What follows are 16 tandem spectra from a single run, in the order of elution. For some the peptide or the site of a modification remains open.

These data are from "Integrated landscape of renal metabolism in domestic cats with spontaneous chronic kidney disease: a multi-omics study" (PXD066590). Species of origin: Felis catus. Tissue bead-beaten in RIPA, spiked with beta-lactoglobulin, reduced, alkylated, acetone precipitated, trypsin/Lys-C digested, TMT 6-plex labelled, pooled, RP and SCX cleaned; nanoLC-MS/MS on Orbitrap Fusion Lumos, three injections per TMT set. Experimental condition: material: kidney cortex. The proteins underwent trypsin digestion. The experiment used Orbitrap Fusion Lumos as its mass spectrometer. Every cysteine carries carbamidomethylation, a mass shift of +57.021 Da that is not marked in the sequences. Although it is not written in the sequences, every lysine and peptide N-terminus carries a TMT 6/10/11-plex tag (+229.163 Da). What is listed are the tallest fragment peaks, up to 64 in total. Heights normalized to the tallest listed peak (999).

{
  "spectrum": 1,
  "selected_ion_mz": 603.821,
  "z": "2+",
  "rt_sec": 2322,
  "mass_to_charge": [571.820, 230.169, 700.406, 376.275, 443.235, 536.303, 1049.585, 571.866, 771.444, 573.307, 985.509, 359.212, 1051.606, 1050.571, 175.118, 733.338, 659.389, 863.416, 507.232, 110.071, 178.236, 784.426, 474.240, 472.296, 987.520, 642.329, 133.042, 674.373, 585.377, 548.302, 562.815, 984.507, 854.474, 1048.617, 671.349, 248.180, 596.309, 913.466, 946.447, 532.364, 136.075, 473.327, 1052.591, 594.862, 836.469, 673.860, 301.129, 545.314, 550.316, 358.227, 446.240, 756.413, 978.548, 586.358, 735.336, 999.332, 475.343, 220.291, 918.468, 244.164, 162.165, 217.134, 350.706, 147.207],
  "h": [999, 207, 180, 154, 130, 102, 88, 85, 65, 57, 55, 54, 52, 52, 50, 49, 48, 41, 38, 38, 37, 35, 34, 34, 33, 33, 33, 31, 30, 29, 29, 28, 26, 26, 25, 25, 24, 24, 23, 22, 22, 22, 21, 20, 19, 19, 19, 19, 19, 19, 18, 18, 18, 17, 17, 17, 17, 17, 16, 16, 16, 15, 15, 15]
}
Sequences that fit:
1) EILDAM[Oxidation]NR (highly likely, 90%)
Modified residues: oxidation on M6
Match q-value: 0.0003
Order not fixed by the main ion series: none
Matched peaks:
- 175.118: y1
- 230.169: cleaved tag
- 359.212: b1
- 443.235: y4-64
- 472.296: b2
- 507.232: y4
- 571.820: p-64^2
- 585.377: b3
- 671.349: y6-64
- 700.406: b4
- 735.336: y6
- 771.444: b5
- 784.426: y7-64
- 854.474: b6-64
- 918.468: b6

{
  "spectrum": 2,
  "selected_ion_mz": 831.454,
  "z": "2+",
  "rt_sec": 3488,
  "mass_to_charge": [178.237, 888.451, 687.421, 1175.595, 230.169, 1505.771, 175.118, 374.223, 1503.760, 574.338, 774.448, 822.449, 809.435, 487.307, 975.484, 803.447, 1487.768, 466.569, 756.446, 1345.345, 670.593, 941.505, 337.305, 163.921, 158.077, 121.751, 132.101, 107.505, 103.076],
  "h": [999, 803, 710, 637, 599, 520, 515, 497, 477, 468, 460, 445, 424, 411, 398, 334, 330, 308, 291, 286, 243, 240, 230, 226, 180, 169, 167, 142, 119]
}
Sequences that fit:
1) GSLSLSPVSNTSQR (highly likely, 90%)
Modified residues: only the fixed ones
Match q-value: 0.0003
Taxon: Felis catus
Order not fixed by the main ion series: G1-S2, P7-Q13
Matched peaks:
- 175.118: y1
- 230.169: cleaved tag
- 374.223: b2
- 487.307: b3
- 574.338: b4
- 687.421: b5
- 756.446: b6-18
- 774.448: b6
- 822.449: p-18^2
- 888.451: y8
- 975.484: y9
- 1175.595: y11
- 1487.768: b13

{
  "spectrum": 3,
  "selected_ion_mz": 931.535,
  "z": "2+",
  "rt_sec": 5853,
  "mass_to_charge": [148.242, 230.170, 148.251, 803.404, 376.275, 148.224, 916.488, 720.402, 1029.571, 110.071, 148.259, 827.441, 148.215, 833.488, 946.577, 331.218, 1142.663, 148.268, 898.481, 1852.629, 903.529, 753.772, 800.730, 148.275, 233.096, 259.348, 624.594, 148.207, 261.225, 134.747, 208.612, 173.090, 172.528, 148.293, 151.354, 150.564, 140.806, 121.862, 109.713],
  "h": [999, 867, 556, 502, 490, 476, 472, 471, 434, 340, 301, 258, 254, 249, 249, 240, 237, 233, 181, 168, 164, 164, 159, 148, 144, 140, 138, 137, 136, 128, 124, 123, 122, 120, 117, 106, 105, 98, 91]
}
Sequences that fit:
1) EGSTAQLIINTEK (highly likely, 90%)
Modified residues: only the fixed ones
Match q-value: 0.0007
Taxon: Felis catus
Order not fixed by the main ion series: E1-Q6, N10-E12
Matched peaks:
- 230.170: cleaved tag
- 331.218: a1
- 376.275: y1
- 720.402: y4
- 803.404: b6
- 833.488: y5
- 898.481: b7-18
- 916.488: b7
- 946.577: y6
- 1029.571: b8
- 1142.663: b9

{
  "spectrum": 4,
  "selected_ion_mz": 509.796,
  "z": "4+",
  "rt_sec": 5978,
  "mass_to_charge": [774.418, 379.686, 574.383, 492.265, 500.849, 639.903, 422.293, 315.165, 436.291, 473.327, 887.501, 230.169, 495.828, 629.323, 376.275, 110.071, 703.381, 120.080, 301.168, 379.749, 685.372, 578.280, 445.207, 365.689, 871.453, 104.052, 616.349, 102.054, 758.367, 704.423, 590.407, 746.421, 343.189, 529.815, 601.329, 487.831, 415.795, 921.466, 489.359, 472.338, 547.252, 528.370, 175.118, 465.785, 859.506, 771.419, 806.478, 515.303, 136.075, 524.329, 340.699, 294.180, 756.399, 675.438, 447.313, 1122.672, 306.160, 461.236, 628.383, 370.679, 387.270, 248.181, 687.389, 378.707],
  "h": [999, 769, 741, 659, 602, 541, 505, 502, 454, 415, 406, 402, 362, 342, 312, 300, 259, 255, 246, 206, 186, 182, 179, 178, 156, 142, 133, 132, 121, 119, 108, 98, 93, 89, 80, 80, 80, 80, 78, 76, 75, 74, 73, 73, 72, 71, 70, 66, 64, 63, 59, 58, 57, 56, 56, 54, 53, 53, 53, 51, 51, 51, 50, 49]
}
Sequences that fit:
1) FDHEMFGLKPK (almost certain, 99%)
Modified residues: only the fixed ones
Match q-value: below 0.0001
Taxon: Felis catus
Order not fixed by the main ion series: F1-D2
Matched peaks:
- 102.054: immonium E
- 104.052: immonium M
- 110.071: immonium H
- 120.080: immonium F
- 230.169: cleaved tag
- 306.160: b3-18^2
- 315.165: b3^2
- 370.679: b4-18^2
- 376.275: y1
- 379.686: b4^2
- 415.795: y3^2
- 445.207: b5^2
- 472.338: y4^2
- 473.327: y2
- 492.265: b2
- 500.849: y5^2
- 528.370: internal GLK
- 547.252: b7^2
- 574.383: y6^2
- 601.329: a3
- 629.323: b3
- 639.903: y7^2
- 675.438: internal FGLK
- 704.423: y8^2
- 758.367: b4

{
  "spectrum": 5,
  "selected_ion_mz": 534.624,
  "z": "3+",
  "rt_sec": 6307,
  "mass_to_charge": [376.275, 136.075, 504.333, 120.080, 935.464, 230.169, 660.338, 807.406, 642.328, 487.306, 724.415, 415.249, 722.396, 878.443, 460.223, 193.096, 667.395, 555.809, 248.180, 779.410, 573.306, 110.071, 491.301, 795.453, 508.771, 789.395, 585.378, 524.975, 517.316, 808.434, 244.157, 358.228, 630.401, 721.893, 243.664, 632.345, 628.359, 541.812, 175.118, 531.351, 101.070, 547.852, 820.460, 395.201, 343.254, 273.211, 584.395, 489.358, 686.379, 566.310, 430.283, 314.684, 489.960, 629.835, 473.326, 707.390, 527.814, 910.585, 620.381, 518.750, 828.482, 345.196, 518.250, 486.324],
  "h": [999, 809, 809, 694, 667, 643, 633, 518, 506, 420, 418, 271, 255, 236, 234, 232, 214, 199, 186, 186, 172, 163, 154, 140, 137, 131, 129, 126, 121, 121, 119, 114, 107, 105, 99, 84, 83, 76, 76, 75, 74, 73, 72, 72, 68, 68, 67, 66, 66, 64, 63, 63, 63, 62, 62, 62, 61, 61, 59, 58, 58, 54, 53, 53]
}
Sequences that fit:
1) DDLSFAGYQK (almost certain, 99%)
Modified residues: only the fixed ones
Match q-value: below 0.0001
Taxon: Felis catus
Order not fixed by the main ion series: none
Matched peaks:
- 101.070: immonium Q
- 120.080: immonium F
- 136.075: immonium Y
- 230.169: cleaved tag
- 244.157: y2-17^2
- 345.196: b1
- 376.275: y1
- 460.223: b2
- 486.324: y2-18
- 487.306: y2-17
- 504.333: y2
- 573.306: b3
- 632.345: a4
- 642.328: b4-18
- 660.338: b4
- 667.395: y3
- 707.390: y4-17
- 724.415: y4
- 779.410: a5
- 789.395: b5-18
- 795.453: y5
- 807.406: b5
- 878.443: b6
- 935.464: b7

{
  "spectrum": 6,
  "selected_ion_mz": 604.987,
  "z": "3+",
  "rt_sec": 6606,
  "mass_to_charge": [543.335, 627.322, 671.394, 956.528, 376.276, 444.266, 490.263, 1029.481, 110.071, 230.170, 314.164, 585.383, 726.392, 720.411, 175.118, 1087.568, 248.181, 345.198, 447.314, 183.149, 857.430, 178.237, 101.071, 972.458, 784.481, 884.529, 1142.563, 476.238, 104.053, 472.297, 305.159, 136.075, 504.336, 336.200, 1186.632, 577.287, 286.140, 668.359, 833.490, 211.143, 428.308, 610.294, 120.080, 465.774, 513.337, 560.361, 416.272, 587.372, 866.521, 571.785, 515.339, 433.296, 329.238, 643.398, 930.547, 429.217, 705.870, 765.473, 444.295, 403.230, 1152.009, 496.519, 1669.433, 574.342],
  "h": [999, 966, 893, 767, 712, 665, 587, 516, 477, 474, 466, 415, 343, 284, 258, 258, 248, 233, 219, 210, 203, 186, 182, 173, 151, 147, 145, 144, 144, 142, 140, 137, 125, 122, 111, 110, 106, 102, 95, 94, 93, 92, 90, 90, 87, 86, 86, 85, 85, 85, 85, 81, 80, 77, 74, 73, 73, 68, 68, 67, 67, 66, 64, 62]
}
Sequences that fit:
1) DVVQLGDMVHSVER (almost certain, 99%)
Modified residues: only the fixed ones
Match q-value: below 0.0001
Taxon: Felis catus
Order not fixed by the main ion series: V12-E13
Matched peaks:
- 101.071: immonium Q
- 104.053: immonium M
- 110.071: immonium H
- 175.118: y1
- 230.170: cleaved tag
- 286.140: internal LGD
- 305.159: y5-18^2
- 314.164: y5^2
- 345.198: b1
- 403.230: y3
- 416.272: a2
- 429.217: y7^2
- 444.266: b2
- 490.263: y4
- 515.339: a3
- 543.335: b3
- 571.785: y10^2
- 610.294: y5-17
- 627.322: y5
- 643.398: a4
- 671.394: b4
- 705.870: b11^2
- 726.392: y6
- 784.481: b5
- 857.430: y7
- 956.528: b7
- 972.458: y8
- 1029.481: y9
- 1087.568: b8
- 1142.563: y10
- 1186.632: b9

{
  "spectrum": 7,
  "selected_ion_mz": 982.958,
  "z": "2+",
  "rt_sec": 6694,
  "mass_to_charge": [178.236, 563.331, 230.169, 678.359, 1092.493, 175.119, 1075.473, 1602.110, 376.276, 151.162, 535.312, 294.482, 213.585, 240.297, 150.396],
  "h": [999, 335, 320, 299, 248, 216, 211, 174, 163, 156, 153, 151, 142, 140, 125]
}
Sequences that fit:
1) TYTYDDSPDDFQLR (highly likely, 90%)
Modified residues: only the fixed ones
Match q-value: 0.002
Taxon: Felis catus
Order not fixed by the main ion series: T1-D5, D6-S7, P8-D9, F11-L13
Matched peaks:
- 175.119: y1
- 230.169: cleaved tag
- 563.331: y4
- 678.359: y5
- 1075.473: b7
- 1092.493: y9

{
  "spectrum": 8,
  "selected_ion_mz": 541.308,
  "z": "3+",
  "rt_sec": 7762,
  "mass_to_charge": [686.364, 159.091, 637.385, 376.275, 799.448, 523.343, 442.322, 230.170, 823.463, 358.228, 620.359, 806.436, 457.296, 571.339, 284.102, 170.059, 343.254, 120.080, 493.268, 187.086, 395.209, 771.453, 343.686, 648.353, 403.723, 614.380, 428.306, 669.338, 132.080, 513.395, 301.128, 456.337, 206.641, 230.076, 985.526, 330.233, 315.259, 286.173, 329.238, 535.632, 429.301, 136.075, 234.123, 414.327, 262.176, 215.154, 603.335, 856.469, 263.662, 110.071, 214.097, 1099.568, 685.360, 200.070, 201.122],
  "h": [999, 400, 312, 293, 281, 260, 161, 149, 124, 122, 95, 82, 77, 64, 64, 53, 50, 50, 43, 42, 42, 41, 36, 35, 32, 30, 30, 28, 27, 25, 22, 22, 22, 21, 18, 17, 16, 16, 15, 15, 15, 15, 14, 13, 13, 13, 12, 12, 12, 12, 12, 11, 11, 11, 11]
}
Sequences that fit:
1) QVNDIWNFK (almost certain, 99%)
Modified residues: only the fixed ones
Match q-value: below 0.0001
Taxon: Felis catus
Order not fixed by the main ion series: none
Matched peaks:
- 120.080: immonium F
- 159.091: immonium W
- 230.076: internal ND
- 230.170: cleaved tag
- 262.176: y2^2
- 301.128: internal WN
- 330.233: a1
- 358.228: b1
- 376.275: y1
- 403.723: y4-17^2
- 429.301: a2
- 457.296: b2
- 523.343: y2
- 535.632: p-17^3
- 571.339: b3
- 620.359: y3-17
- 637.385: y3
- 669.338: b4-17
- 686.364: b4
- 771.453: a5
- 799.448: b5
- 806.436: y4-17
- 823.463: y4
- 985.526: b6
- 1099.568: b7

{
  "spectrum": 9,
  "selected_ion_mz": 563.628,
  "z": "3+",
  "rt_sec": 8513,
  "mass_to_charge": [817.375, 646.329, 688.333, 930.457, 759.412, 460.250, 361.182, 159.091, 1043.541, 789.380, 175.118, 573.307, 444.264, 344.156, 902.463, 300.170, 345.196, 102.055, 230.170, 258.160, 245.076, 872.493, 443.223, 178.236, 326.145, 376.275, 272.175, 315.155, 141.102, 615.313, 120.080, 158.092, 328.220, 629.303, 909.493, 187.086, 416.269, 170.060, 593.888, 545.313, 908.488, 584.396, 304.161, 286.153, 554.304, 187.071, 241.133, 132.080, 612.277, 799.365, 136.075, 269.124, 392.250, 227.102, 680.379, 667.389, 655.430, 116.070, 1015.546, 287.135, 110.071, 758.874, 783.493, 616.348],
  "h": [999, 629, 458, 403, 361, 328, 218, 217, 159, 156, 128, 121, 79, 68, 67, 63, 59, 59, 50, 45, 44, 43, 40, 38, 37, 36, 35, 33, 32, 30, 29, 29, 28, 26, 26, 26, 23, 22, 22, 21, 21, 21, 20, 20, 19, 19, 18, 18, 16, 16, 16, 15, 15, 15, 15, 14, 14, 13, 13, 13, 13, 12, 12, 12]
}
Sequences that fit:
1) DVEDEILWVGER (almost certain, 99%)
Modified residues: only the fixed ones
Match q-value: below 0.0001
Taxon: Felis catus
Order not fixed by the main ion series: none
Matched peaks:
- 102.055: immonium E
- 158.092: y1-17
- 159.091: immonium W
- 175.118: y1
- 187.071: internal GE
- 230.170: cleaved tag
- 245.076: internal ED
- 272.175: internal LW-28
- 286.153: y2-18
- 287.135: y2-17
- 300.170: internal LW
- 304.161: y2
- 315.155: y5-17^2
- 344.156: y3-17
- 345.196: b1
- 361.182: y3
- 416.269: a2
- 443.223: y4-17
- 444.264: b2
- 460.250: y4
- 545.313: a3
- 573.307: b3
- 629.303: y5-17
- 646.329: y5
- 688.333: b4
- 759.412: y6
- 789.380: a5
- 799.365: b5-18
- 817.375: b5
- 872.493: y7
- 902.463: a6
- 930.457: b6
- 1015.546: a7
- 1043.541: b7

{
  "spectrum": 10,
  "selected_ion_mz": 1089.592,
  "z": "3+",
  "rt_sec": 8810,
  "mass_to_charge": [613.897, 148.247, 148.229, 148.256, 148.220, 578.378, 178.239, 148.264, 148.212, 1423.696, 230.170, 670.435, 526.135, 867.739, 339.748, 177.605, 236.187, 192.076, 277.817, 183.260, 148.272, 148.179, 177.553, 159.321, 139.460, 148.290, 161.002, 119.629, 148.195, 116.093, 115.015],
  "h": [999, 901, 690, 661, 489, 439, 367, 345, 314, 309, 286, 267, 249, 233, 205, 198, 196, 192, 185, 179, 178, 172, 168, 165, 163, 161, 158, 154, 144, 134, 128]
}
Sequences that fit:
1) STKPIVAAISGSCLGGGLELAISCQYR (about even, 60%)
Matched peaks:
- 230.170: cleaved tag
- 578.378: b7^2
- 613.897: b8^2
- 670.435: b9^2
- 1423.696: y13

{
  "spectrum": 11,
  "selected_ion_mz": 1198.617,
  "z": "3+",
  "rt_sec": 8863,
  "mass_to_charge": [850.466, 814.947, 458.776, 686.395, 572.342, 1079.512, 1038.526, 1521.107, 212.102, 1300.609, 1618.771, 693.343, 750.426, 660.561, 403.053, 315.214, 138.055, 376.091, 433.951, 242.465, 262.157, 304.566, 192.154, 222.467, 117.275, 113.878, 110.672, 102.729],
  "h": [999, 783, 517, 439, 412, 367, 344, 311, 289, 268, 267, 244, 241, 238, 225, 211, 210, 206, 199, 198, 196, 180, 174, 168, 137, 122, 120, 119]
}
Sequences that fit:
1) KDVDVQIDQEAYLPEEIAGGVEIYNGDR (highly likely, 90%)
Modified residues: only the fixed ones
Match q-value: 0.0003
Taxon: Felis catus
Order not fixed by the main ion series: K1-D4, V5-Q6, I7-D8, Y12-L13, P14-A18, G19-R28
Matched peaks:
- 458.776: b4^2
- 572.342: b6^2
- 686.395: b8^2
- 750.426: b9^2
- 814.947: b10^2
- 850.466: b11^2
- 1079.512: y10
- 1618.771: y15

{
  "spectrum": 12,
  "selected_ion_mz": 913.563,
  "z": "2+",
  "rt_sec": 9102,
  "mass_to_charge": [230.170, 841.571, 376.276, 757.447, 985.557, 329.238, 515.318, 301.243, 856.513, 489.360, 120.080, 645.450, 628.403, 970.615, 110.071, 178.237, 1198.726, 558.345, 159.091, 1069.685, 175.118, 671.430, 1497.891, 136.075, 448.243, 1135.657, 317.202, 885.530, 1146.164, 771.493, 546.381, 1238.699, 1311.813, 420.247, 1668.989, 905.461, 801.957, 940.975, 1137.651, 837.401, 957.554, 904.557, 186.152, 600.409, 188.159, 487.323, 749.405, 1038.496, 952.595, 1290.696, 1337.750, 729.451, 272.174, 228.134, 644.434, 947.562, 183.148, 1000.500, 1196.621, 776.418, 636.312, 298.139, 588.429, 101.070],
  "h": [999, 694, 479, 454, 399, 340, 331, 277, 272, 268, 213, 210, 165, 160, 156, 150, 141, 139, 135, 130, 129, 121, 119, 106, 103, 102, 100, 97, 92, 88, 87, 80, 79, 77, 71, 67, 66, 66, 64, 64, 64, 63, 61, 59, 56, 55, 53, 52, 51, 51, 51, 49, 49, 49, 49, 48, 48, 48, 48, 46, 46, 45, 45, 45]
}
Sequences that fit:
1) VWLEVEPVGVLK (almost certain, 99%)
Modified residues: only the fixed ones
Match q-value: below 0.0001
Taxon: Felis catus
Order not fixed by the main ion series: P7-V8
Matched peaks:
- 159.091: immonium W
- 230.170: cleaved tag
- 301.243: a1
- 329.238: b1
- 376.276: y1
- 487.323: a2
- 489.360: y2
- 515.318: b2
- 588.429: y3
- 600.409: a3
- 628.403: b3
- 645.450: y4
- 729.451: a4
- 757.447: b4
- 841.571: y6
- 856.513: b5
- 904.557: p-18^2
- 952.595: y7-18
- 970.615: y7
- 985.557: b6
- 1069.685: y8
- 1198.726: y9
- 1238.699: b9
- 1311.813: y10
- 1497.891: y11

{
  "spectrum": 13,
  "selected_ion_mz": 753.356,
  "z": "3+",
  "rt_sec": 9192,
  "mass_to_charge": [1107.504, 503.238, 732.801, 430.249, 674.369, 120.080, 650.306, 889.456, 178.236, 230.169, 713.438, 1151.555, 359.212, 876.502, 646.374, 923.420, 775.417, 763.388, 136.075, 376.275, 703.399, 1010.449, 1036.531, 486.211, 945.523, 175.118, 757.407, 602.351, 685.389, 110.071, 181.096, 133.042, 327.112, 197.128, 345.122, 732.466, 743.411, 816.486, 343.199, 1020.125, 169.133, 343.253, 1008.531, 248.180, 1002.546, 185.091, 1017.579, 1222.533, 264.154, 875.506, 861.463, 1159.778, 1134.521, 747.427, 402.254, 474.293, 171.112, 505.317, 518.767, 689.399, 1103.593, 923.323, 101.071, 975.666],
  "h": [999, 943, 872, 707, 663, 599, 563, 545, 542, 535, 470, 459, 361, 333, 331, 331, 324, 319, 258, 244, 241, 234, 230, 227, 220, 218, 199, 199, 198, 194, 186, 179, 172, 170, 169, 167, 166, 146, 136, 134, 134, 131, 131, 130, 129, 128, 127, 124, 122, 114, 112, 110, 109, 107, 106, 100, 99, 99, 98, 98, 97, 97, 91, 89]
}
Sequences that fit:
1) EAPFTNFDPSCLFPACR (almost certain, 99%)
Modified residues: only the fixed ones
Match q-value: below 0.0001
Taxon: Felis catus
Order not fixed by the main ion series: P3-F4, P14-C16
Matched peaks:
- 120.080: immonium F
- 133.042: immonium C(cam)
- 175.118: y1
- 185.091: internal PS
- 230.169: cleaved tag
- 327.112: internal PSC-18
- 345.122: internal PSC
- 359.212: b1
- 402.254: a2
- 430.249: b2
- 486.211: y4-17
- 503.238: y4
- 646.374: a4
- 650.306: y5
- 674.369: b4
- 747.427: a5
- 757.407: b5-18
- 763.388: y6
- 775.417: b5
- 861.463: a6
- 889.456: b6
- 923.420: y7
- 1008.531: a7
- 1010.449: y8
- 1036.531: b7
- 1107.504: y9
- 1134.521: b8-17
- 1151.555: b8
- 1222.533: y10

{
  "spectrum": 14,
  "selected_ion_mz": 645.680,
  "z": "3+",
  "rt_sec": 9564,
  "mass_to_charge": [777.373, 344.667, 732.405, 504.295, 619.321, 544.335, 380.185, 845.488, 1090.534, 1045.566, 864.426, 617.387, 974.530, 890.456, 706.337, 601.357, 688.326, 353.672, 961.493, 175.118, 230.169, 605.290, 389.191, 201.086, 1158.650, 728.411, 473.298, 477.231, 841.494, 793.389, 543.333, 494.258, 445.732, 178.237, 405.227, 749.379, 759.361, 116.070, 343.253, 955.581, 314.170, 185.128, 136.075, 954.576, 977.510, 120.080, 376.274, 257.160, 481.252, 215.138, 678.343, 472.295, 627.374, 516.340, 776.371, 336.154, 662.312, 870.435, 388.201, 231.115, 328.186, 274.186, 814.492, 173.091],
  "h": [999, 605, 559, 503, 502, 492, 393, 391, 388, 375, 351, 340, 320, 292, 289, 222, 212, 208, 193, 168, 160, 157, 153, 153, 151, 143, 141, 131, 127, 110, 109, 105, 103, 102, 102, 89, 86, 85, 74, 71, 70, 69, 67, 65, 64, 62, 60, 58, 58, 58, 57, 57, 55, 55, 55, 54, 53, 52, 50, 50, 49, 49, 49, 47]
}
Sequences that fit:
1) SCQTALAEILDVMVR (almost certain, 99%)
Modified residues: only the fixed ones
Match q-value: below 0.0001
Taxon: Felis catus
Order not fixed by the main ion series: S1-C2
Matched peaks:
- 173.091: internal TA
- 175.118: y1
- 185.128: internal AL
- 201.086: internal AE
- 230.169: cleaved tag
- 231.115: internal VM
- 257.160: y2-17
- 274.186: y2
- 314.170: internal LAE
- 328.186: internal LDV
- 388.201: y3-17
- 405.227: y3
- 477.231: b2
- 504.295: y4
- 605.290: b3
- 619.321: y5
- 678.343: a4
- 688.326: b4-18
- 706.337: b4
- 732.405: y6
- 749.379: a5
- 759.361: b5-18
- 777.373: b5
- 845.488: y7
- 890.456: b6
- 961.493: b7
- 974.530: y8
- 1045.566: y9
- 1090.534: b8
- 1158.650: y10

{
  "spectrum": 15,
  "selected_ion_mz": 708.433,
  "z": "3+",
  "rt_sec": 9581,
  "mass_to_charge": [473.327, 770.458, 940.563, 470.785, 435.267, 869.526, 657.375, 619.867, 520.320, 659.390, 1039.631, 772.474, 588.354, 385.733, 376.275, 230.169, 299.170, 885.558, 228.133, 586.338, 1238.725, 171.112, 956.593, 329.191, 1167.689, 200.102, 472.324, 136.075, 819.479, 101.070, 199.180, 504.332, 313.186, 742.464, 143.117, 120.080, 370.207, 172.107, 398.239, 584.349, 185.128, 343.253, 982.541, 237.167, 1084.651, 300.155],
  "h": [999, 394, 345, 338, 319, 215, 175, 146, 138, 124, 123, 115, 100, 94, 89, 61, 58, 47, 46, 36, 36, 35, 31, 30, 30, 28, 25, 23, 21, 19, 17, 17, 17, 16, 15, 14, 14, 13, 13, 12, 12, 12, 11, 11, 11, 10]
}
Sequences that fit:
1) INEAIVAVQAIIADPK (almost certain, 99%)
Modified residues: only the fixed ones
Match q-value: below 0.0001
Taxon: Felis catus
Order not fixed by the main ion series: N2-E3
Matched peaks:
- 101.070: immonium Q
- 143.117: internal VA-28
- 171.112: internal VA
- 172.107: internal QA-28
- 185.128: internal AI
- 200.102: internal QA
- 228.133: internal VQ
- 230.169: cleaved tag
- 237.167: y2^2
- 299.170: internal AVQ
- 300.155: internal IAD
- 313.186: internal QAI
- 343.253: b1
- 370.207: internal AVQA
- 376.275: y1
- 398.239: internal VAVQ
- 473.327: y2
- 586.338: b3
- 588.354: y3
- 657.375: b4
- 659.390: y4
- 742.464: a5
- 770.458: b5
- 772.474: y5
- 869.526: b6
- 885.558: y6
- 940.563: b7
- 956.593: y7
- 1039.631: b8
- 1084.651: y8
- 1167.689: b9
- 1238.725: b10

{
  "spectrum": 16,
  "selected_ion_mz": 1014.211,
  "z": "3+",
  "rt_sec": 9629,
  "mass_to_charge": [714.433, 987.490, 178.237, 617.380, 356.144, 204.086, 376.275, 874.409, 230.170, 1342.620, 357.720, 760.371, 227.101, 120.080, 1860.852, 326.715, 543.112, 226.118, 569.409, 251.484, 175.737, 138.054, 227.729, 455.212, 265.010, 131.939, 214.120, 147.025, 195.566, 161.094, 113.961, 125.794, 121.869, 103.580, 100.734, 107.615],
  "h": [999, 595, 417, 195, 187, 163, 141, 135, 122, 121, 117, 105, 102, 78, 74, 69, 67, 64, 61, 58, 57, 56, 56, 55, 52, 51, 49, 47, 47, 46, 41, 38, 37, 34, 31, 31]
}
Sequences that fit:
1) QEGTDGGLPEEVLFGNLDLLPPSGK (highly likely, 90%)
Modified residues: only the fixed ones
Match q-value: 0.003
Taxon: Felis catus
Order not fixed by the main ion series: Q1-D5, P9-E11, V12-L20, P22-G24
Matched peaks:
- 120.080: immonium F
- 227.101: internal PE
- 230.170: cleaved tag
- 356.144: internal PEE
- 357.720: y5^2
- 376.275: y1
- 455.212: internal PEEV
- 617.380: y4
- 714.433: y5
- 760.371: b5
- 874.409: b7
- 987.490: b8
- 1342.620: b11